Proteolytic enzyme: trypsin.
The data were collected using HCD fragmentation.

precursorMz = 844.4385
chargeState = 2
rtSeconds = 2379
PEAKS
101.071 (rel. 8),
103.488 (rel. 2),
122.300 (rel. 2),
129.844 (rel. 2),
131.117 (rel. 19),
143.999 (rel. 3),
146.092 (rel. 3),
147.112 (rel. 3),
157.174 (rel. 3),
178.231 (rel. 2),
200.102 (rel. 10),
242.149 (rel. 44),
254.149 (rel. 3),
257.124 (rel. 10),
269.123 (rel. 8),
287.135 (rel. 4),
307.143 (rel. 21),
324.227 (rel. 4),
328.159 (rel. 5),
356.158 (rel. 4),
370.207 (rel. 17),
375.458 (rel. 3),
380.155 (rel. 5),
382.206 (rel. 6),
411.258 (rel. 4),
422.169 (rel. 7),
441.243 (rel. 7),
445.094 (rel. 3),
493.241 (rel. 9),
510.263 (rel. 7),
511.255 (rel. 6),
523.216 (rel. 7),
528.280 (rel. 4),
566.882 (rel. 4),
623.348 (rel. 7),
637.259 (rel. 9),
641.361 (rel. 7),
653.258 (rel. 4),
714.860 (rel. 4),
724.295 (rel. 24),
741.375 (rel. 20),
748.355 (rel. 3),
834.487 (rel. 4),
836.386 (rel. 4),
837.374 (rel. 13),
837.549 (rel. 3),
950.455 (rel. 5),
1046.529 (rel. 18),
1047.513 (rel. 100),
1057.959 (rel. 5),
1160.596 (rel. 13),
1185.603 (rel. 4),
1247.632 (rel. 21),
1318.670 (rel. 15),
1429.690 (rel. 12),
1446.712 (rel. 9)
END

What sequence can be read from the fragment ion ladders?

The precursor, m/z 844.4385 with charge state 2+, has neutral mass 1686.862 Da.

y fragments, read from the C-terminus, starting with one water and one proton (19.018):
y1 147.112: +128.094 = K
y2 307.143: +160.031 = C(+57.02)
y3 422.169: +115.026 = a mass that would fit D
y4 523.216: +101.047 = T
y5 637.259: +114.043 = N
y6 724.295: +87.036 = S
y7 837.374: +113.079 = L/I
y8 950.455: +113.081 = L/I
y9 1047.513: +97.058 = P
y10 1160.596: +113.083 = L/I
y11 1247.632: +87.036 = S
y12 1318.670: +71.038 = A
y13 1446.712: +128.042 = Q
Remaining mass between the last y ion and MH+: 241.16 = a gap that may be L/I + Q (this step gives no order)

The b ions, taken from the N-terminus, build up from a proton (1.007):
b2 242.149: +241.142 = a gap that may be L/I + Q (this step gives no order)
b3 370.207: +128.058 = Q
b4 441.243: +71.036 = A
b5 528.280: +87.037 = S
b6 641.361: +113.081 = L/I

Result: <gap 241.142>QASLPLLSNT<gap 115.026>C[+57.0215]K, incomplete where a mass is shown. Any L could be I.

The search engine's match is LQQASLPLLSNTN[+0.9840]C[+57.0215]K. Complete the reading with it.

- LQ: calculated 241.143, observed 241.142
- N[+0.9840]: calculated 115.027, observed 115.026
Whole peptide: calculated 1686.861 Da, measured 1686.862.

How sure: confident, 99%
Peak identities: y1+ at 147.112; y2+ at 307.143; y3+ at 422.169; y4+ at 523.216; y5+ at 637.259; y6+ at 724.295; y7+ at 837.374; y8+ at 950.455; y9+ at 1047.513; y10+ at 1160.596; y11+ at 1247.632; y12+ at 1318.670; y13+ at 1446.712; b2+ at 242.149; b3+ at 370.207; b4+ at 441.243; b5+ at 528.280; b6+ at 641.361; y13-NH3+ at 1429.690; y13-H2O++ at 714.860; b5-H2O+ at 510.263; b5-NH3+ at 511.255; b6-H2O+ at 623.348; QA internal at 200.102; QQ internal at 257.124; QAS-H2O internal at 269.123; QAS internal at 287.135; LPL internal at 324.227; QQA internal at 328.159; SLPL internal at 411.258; immonium Q at 101.071